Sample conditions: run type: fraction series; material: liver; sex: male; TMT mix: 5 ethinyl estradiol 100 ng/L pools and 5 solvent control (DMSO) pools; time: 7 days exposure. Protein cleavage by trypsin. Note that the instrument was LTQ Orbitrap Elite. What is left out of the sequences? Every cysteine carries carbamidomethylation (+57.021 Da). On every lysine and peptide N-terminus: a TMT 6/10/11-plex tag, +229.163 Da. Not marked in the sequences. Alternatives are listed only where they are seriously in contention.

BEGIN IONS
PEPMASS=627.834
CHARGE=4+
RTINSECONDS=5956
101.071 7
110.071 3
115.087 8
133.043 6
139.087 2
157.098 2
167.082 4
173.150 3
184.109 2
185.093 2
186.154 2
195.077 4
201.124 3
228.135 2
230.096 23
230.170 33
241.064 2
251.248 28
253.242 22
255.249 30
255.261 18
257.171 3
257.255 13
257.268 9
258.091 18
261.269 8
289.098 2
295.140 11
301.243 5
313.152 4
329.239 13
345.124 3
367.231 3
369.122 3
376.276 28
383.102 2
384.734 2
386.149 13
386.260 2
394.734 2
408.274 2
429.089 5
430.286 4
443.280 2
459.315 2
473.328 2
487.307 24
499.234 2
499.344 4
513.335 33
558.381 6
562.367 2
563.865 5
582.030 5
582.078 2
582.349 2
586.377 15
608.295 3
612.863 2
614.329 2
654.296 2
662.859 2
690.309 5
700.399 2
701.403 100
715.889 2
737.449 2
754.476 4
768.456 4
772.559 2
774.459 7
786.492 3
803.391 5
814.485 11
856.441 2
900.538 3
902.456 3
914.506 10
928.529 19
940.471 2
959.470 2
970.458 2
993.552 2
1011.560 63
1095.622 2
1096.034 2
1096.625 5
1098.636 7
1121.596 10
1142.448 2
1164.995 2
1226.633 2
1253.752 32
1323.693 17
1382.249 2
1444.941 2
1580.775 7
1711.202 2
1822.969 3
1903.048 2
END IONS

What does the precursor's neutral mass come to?
2507.307 Da [(m/z − 1.00728) × 4].

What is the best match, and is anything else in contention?
1. VTGVDINPCPSQPCQLHK: firm

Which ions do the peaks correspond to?
imm(Q) (101.071), imm(H) (110.071), imm(C(cam)) (133.043), internal GV (157.098), internal PS-H2O (167.082), internal PS (185.093), internal IN (228.135), internal PC-CO (230.096), tag ion (230.170), y2^2 (257.171), internal PC (258.091), internal CQ (289.098), internal PSQ-H2O (295.140), a1 (301.243), internal PSQ (313.152), b1 (329.239), internal CPS (345.124), y1 (376.276), internal QPC (386.149), b2 (430.286), a3 (459.315), b3 (487.307), internal PCQL (499.234), y2 (513.335), a4 (558.381), b4 (586.377), b5 (701.403), y4-NH3 (737.449), y4 (754.476), a6 (786.492), b6 (814.485), a7 (900.538), y5 (914.506), b7 (928.529), y6 (1011.560), y9 (1323.693), y11 (1580.775)

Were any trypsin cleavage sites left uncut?
Zero.

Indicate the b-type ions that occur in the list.
b1, b2, b3, b4, b5, b6 and b7.

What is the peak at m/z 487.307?
m/z 487.307 is due to b3, that is, the first 3 residues (VTG), charge 1+.

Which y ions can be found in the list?
y1, y2, y4, y5, y6, y9 and y11.